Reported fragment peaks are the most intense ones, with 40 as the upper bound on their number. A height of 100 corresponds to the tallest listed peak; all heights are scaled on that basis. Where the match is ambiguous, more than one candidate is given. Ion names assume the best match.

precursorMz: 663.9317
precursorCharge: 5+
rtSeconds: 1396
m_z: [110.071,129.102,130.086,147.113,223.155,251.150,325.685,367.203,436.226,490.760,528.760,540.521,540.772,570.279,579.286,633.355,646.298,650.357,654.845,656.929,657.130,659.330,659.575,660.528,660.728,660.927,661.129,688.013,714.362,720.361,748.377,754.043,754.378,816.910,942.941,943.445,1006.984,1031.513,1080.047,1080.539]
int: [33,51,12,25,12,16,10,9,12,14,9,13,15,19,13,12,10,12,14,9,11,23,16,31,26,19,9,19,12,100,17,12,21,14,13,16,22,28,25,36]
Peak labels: 720.361 is y18+++, 129.102 is y1-H2O, 110.071 is imm. H, 660.528 is precursor-NH3^5, 1031.513 is y17++, 660.728 is precursor-NH3^5 13C, 147.113 is y1, 754.378 is y19+++ 13C, 660.927 is precursor-NH3^5 13C2, 570.279 is b11-H2O++, 688.013 is y17+++, 748.377 is y12++, 251.150 is b2, 816.910 is y13++, 579.286 is b11++, 130.086 is y1-NH3, 650.357 is b6, 223.155 is a2, 754.043 is y19+++, 633.355 is y10++, 325.685 is b6++, 367.203 is b7-H2O++, 661.129 is precursor-NH3^5 13C3, 528.760 is b10++
Peptide call: HLGKVDTSSMTPPANFHDDYANRPEFLKK (probable)
Modified residues: none; Molecular formula: C147H223N41O45S; Matched intensity: 67%; Bonds covered: 9 of 28; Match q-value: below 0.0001; Protein: Sulfatase (Amuc_1074, B2UR15); Organism: Akkermansia muciniphila; Neutral mass: 3314.622 Da; Residues whose order the peaks leave open: H1-L2, G3-D6, T7-M10, P13-F16, Y20-K28

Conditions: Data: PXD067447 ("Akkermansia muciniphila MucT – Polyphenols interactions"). The biological source of the sample is Akkermansia muciniphila ATCC BAA-835. Sample conditions: strain: MucT (ATCC BAA-835); material: cells; medium: basal medium; treatment: vehicle control; time: 12 h. Proteins were digested with trypsin. How were the spectra acquired? On Orbitrap Exploris 480, using HCD.